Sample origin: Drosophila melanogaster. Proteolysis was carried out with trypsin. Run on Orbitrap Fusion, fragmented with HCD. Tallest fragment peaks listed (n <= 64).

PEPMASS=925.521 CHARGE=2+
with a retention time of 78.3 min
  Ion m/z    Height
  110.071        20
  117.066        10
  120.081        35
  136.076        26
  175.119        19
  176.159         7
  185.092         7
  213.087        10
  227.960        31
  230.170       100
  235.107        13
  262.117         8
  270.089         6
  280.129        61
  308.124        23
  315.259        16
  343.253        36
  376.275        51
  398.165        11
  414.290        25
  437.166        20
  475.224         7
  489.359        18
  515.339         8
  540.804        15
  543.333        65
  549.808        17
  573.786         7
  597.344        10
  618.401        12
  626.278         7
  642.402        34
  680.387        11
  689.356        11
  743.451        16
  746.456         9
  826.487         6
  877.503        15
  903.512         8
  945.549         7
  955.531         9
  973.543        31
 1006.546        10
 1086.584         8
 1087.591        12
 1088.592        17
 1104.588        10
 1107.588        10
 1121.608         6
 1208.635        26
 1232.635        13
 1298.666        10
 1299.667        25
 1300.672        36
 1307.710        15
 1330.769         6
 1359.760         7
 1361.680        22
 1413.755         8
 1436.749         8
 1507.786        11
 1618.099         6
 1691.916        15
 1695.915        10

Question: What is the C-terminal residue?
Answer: Lysine [K].

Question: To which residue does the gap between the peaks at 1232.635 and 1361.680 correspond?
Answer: Observed 129.045, residue mass 129.043, matched to glutamate (E).

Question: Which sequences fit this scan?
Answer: [TMT6plex]-LAEVTTQ[Deamidated]MQEIK[TMT6plex] (almost certain)

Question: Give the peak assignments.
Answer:
  230.17 whole tag
  315.26 a1
  343.25 b1
  376.28 y1
  414.29 b2
  489.36 y2
  515.34 a3
  543.33 b3
  618.40 y3
  642.40 b4
  743.45 b5
  746.46 y4
  826.49 b6-H2O
  877.50 y5
  945.55 a7
  955.53 b7-H2O
  973.54 b7
  1006.55 y6
  1086.58 b8-H2O
  1104.59 b8
  1107.59 y7
  1208.64 y8
  1232.64 b9
  1307.71 y9
  1361.68 b10
  1436.75 y10
  1507.79 y11

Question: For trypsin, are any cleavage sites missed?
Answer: Missed cleavages: none.

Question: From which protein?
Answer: Myosin heavy chain, non-muscle (zip, Q99323), residues 1450 to 1461 (other genes whose proteins hold it: 1).